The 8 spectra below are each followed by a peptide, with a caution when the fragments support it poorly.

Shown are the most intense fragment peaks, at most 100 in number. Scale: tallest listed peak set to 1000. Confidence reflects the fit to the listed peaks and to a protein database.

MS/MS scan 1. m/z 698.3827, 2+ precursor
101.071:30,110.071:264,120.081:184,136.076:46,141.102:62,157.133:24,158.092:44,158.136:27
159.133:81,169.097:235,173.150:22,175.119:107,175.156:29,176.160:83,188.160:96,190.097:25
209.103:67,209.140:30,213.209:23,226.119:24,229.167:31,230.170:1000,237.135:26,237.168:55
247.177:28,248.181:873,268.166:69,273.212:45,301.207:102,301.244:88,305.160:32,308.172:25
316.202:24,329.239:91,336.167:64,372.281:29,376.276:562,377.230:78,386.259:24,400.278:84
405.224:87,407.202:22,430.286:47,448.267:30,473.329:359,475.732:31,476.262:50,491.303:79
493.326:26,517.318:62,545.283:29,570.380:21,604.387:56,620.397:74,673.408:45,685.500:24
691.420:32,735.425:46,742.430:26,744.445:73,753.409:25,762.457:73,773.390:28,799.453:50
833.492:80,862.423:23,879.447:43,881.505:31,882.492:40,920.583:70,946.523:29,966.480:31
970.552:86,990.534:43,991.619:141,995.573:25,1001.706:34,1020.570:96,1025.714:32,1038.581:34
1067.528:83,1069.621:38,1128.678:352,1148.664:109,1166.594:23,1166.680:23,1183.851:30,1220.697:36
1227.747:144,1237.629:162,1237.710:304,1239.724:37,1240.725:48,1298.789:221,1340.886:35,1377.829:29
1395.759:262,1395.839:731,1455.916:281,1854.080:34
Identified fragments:
- 175.119: y1
- 879.447: y7
- 966.480: y8
- 1067.528: y9
- 329.239: b1
- 430.286: b2
- 517.318: b3
- 742.430: b5
- 799.453: b6
- 946.523: b7
- 158.092: y1-NH3
- 305.160: y2-NH3
- 862.423: y7-NH3
- 301.244: a1
- 1395.759: p
- 101.071: imm. Q
- 120.081: imm. F
- 230.170: cleaved tag
First choice: [TMT6plex]-VTSPQGFQFR
ID confidence: probable, 90%
Not ruled out: none
Formula: C61[13C]4H99N16[15N]O17; Mass error: -0.1 ppm; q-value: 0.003; Protein: Basement membrane-specific heparan sulfate proteoglycan core protein (HSPG2, P98160); Termini: one end was not made by the enzyme

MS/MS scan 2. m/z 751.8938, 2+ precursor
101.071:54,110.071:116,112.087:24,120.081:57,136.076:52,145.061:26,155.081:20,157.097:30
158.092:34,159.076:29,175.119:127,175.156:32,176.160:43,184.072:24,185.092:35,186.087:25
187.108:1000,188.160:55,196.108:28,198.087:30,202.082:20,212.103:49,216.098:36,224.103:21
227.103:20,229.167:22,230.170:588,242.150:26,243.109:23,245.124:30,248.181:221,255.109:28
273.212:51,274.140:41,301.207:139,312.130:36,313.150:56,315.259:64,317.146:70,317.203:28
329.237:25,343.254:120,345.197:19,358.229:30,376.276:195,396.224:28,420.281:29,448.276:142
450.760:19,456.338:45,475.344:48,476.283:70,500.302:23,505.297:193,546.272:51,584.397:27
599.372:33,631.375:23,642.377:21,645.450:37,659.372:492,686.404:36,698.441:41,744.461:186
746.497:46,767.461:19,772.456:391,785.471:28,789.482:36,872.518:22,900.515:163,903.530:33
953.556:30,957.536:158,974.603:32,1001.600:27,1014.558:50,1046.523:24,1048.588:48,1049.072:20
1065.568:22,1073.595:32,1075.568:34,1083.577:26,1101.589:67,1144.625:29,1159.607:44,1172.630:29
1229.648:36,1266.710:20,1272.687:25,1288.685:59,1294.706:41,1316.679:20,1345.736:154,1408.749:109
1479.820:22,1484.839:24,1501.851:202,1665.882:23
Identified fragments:
- 187.108: y2
- 274.140: y3
- 301.207: b1
- 448.276: b2
- 505.297: b3
- 659.372: b5
- 772.456: b6
- 900.515: b7
- 957.536: b8
- 1014.558: b9
- 1101.589: b10
- 1172.630: b11
- 1229.648: b12
- 1316.679: b13
- 313.150: y4-H2O
- 1083.577: b10-H2O
- 273.212: a1
- 420.281: a2
- 631.375: a5
- 744.461: a6
- 872.518: a7
- 1073.595: a10
- 1144.625: a11
- 1288.685: a13
- 145.061: internal-GS
- 155.081: internal-GP
- 157.097: internal-SP-CO
- 158.092: internal-QG-CO
- 159.076: internal-SA
- 184.072: internal-GGS-H2O
- 185.092: internal-SP
- 186.087: internal-QG
- 198.087: internal-GSA-H2O
- 202.082: internal-GGS
- 212.103: internal-GPG
- 216.098: internal-GSA
- 242.150: internal-LQ
- 243.109: internal-QGG
- 396.224: internal-PGLQ
- 101.071: imm. Q
- 120.081: imm. F
- 230.170: cleaved tag
First choice: [TMT6plex]-AFGPGLQGGSAGSPA
ID confidence: confident, 99%
Not ruled out: none
Formula: C63[13C]4H104N17[15N]O21; Mass error: +0.2 ppm; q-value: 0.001; Protein: Filamin-A (FLNA, P21333); Termini: one end was not made by the enzyme

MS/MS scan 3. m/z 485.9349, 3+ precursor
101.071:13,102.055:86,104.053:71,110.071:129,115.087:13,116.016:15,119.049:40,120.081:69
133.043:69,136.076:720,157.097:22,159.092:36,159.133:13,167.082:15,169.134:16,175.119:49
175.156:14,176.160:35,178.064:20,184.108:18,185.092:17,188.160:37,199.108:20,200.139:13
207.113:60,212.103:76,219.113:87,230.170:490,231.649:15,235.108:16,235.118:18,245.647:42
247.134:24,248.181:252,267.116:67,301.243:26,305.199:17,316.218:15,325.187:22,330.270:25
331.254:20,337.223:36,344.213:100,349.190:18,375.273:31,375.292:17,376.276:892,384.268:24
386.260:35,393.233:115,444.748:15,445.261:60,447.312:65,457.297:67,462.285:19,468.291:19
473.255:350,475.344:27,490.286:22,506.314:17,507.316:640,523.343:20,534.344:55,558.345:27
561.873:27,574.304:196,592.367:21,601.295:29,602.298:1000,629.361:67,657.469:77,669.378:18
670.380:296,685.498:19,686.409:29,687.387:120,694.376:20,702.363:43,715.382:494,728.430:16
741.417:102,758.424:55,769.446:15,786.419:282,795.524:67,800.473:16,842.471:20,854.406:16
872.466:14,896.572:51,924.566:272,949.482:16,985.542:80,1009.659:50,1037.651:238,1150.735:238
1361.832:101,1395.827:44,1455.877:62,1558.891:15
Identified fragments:
- 376.276: y1
- 507.316: y2
- 670.380: y3
- 741.417: y4
- 344.213: b1
- 473.255: b2
- 602.298: b3
- 715.382: b4
- 786.419: b5
- 949.482: b6
- 490.286: y2-NH3
- 245.647: y2-NH3^2+
- 316.218: a1
- 445.261: a2
- 574.304: a3
- 687.387: a4
- 758.424: a5
- 207.113: internal-AY-CO
- 235.108: internal-AY
- 102.055: imm. E
- 104.053: imm. M
- 136.076: imm. Y
- 230.170: cleaved tag
First choice: [TMT6plex]-NEELAYMK[TMT6plex]
ID confidence: confident, 99%
Not ruled out: none
Formula: C59[13C]8H108N12[15N]2O19S; Mass error: -1.1 ppm; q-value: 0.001; Termini: one end was not made by the enzyme

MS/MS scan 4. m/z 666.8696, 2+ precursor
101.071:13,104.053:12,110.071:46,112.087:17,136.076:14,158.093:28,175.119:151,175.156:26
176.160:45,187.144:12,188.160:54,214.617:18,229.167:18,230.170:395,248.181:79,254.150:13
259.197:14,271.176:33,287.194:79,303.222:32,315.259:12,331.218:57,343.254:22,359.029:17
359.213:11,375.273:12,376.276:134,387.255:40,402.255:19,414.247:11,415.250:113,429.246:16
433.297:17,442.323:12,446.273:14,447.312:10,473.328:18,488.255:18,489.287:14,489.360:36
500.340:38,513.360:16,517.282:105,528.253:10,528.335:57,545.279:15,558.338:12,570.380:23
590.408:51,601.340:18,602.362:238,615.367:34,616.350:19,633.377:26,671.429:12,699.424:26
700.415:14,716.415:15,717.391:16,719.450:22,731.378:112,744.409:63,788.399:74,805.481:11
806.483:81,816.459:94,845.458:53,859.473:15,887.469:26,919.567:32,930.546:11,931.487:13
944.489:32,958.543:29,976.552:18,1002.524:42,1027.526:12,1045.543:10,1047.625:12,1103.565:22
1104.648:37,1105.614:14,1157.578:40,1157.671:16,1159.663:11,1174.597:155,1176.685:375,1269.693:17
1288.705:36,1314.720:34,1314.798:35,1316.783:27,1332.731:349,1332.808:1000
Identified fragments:
- 175.119: y1
- 446.273: y4
- 602.362: y6
- 717.391: y7
- 816.459: y8
- 931.487: y9
- 1002.524: y10
- 331.218: b1
- 402.255: b2
- 517.282: b3
- 616.350: b4
- 731.378: b5
- 788.399: b6
- 887.469: b7
- 944.489: b8
- 1045.543: b9
- 158.093: y1-NH3
- 271.176: y2-NH3
- 429.246: y4-NH3
- 1027.526: b9-H2O
- 303.222: a1
- 489.287: a3
- 859.473: a7
- 1332.731: p
- 112.087: imm. R-NH3
- 230.170: cleaved tag
First choice: [TMT6plex]-TADVDGVGTLR
ID confidence: confident, 99%
Not ruled out: none
Formula: C53[13C]4H98N15[15N]O20; Mass error: -0.1 ppm; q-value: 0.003; Protein: GDP-mannose 4,6 dehydratase (GMDS, O60547); Termini: one end was not made by the enzyme

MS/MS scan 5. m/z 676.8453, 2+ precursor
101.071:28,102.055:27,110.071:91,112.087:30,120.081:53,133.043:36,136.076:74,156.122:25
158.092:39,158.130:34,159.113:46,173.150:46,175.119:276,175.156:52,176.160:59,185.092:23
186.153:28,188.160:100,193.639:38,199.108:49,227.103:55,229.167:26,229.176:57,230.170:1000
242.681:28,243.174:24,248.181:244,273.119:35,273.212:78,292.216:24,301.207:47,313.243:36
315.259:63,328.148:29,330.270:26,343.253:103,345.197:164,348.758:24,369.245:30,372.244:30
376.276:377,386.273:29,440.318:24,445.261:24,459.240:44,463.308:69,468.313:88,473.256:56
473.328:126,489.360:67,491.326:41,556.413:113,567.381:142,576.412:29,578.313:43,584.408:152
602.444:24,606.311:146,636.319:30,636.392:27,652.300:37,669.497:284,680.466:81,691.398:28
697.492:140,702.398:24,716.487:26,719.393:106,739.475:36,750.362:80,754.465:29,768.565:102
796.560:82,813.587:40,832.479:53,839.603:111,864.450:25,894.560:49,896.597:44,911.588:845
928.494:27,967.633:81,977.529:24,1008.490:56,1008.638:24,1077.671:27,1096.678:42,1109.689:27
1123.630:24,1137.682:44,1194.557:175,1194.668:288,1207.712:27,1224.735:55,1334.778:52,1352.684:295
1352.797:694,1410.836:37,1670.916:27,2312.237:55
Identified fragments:
- 175.119: y1
- 1008.490: y8
- 345.197: b1
- 459.240: b2
- 606.311: b3
- 719.393: b4
- 832.479: b5
- 158.092: y1-NH3
- 273.119: y2-NH3
- 578.313: a3
- 691.398: a4
- 1352.684: p
- 112.087: imm. R-NH3
- 120.081: imm. F
- 133.043: imm. C(cam)
- 230.170: cleaved tag
First choice: [TMT6plex]-DNFIIC[Carbamidomethyl]ADR
ID confidence: likely, 70%
Not ruled out: none

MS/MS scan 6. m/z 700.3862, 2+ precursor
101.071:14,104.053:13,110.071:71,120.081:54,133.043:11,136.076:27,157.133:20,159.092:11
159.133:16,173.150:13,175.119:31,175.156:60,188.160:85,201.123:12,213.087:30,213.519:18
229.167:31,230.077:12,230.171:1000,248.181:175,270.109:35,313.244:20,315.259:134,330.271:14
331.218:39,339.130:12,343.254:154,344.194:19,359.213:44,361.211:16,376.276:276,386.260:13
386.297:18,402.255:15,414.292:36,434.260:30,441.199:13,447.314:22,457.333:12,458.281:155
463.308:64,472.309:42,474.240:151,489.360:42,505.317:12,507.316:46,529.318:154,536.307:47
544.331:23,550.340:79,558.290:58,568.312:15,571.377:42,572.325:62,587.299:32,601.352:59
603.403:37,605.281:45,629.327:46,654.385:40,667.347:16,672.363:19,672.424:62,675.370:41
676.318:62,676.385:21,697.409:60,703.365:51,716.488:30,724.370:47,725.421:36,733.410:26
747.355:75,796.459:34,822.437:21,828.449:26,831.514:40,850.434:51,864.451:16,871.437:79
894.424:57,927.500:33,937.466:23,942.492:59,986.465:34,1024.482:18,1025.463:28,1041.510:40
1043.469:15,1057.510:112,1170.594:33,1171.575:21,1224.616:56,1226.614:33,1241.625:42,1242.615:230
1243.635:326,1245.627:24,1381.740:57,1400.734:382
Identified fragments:
- 376.276: y1
- 463.308: y2
- 550.340: y3
- 697.409: y4
- 828.449: y5
- 942.492: y6
- 1057.510: y7
- 343.254: b1
- 458.281: b2
- 572.325: b3
- 703.365: b4
- 850.434: b5
- 937.466: b6
- 315.259: a1
- 544.331: a3
- 675.370: a4
- 822.437: a5
- 104.053: imm. M
- 120.081: imm. F
- 230.171: cleaved tag
First choice: [TMT6plex]-LDNMFSSK[TMT6plex]
ID confidence: confident, 99%
Not ruled out: none
Formula: C56[13C]8H104N12[15N]2O18S; Mass error: -0.3 ppm; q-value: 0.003; Protein: Gastrokine-2 (GKN2, Q86XP6); Termini: one end was not made by the enzyme

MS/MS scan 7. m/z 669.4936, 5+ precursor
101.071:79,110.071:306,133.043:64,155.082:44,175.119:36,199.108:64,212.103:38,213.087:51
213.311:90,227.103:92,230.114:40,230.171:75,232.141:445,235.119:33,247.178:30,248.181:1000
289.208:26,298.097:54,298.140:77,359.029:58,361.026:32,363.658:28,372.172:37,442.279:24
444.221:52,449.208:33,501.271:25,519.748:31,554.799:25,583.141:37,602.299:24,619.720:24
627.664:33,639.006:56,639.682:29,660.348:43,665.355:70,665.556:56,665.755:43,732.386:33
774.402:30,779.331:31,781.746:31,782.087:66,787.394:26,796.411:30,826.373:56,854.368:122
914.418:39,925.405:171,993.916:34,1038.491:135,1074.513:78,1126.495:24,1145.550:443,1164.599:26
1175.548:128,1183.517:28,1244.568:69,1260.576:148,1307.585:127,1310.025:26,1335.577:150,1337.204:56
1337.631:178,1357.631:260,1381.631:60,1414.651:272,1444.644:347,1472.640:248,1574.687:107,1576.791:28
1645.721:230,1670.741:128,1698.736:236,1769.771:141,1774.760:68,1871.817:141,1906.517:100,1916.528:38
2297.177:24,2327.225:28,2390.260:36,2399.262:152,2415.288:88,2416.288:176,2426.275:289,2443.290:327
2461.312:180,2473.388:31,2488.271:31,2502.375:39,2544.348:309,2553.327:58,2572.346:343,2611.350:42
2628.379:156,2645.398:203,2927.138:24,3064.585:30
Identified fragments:
- 175.119: y1
- 232.141: y2
- 444.221: y4
- 1074.513: y9
- 1145.550: y10
- 1260.576: y11
- 1357.631: y12
- 1414.651: y13
- 1574.687: y14
- 1645.721: y15
- 1774.760: y16
- 1871.817: y17
- 372.172: b4^2+
- 854.368: b5
- 925.405: b6
- 1038.491: b7
- 519.748: b7^2+
- 1175.548: b8
- 1335.577: b9
- 1472.640: b10
- 1698.736: b12
- 1769.771: b13
- 993.916: b15^2+
- 796.411: y7-NH3
- 779.331: y14-NH3^2+
- 826.373: a5
- 1307.585: a9
- 1444.644: a10
- 1670.741: a12
- 298.140: internal-PEA
- 110.071: imm. H
- 133.043: imm. C(cam)
- 230.171: cleaved tag
First choice: [TMT6plex]-C[Carbamidomethyl]EHSQ[Ammonia-loss]ALHC[Carbamidomethyl]HPEAC[Carbamidomethyl]GPDATC[Carbamidomethyl]VNRPDGR
ID confidence: likely, 70%
Not ruled out: none

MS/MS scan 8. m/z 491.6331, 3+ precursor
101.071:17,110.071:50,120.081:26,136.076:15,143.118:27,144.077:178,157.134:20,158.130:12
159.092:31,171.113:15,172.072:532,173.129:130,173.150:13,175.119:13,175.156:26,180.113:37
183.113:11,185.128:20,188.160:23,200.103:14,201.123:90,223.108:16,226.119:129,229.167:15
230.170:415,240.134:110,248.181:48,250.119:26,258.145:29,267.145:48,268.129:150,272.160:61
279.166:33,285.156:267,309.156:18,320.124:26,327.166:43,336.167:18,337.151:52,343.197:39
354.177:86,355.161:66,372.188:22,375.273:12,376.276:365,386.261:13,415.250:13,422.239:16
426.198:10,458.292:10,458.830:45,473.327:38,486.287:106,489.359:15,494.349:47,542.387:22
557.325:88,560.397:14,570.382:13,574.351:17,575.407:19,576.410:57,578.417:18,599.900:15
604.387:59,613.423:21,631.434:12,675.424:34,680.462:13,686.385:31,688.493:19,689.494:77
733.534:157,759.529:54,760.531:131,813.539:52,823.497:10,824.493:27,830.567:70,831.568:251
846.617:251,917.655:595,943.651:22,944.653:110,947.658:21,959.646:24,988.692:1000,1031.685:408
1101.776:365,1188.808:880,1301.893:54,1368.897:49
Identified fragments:
- 376.276: y1
- 604.387: y3
- 675.424: y4
- 415.250: b3
- 486.287: b4
- 557.325: b5
- 458.292: a4
- 101.071: imm. Q
- 230.170: cleaved tag
First choice: [TMT6plex]-AGGAAQLALDK[TMT6plex]
ID confidence: likely, 65%
Not ruled out: none

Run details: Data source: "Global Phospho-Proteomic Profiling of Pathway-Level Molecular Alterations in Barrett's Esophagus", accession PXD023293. The origin of the sample is Homo sapiens. Proteolysis was carried out with trypsin. Spectra were acquired on Q Exactive HF-X. Where isotope peaks gave a fragment's charge, it was converted to its singly charged m/z.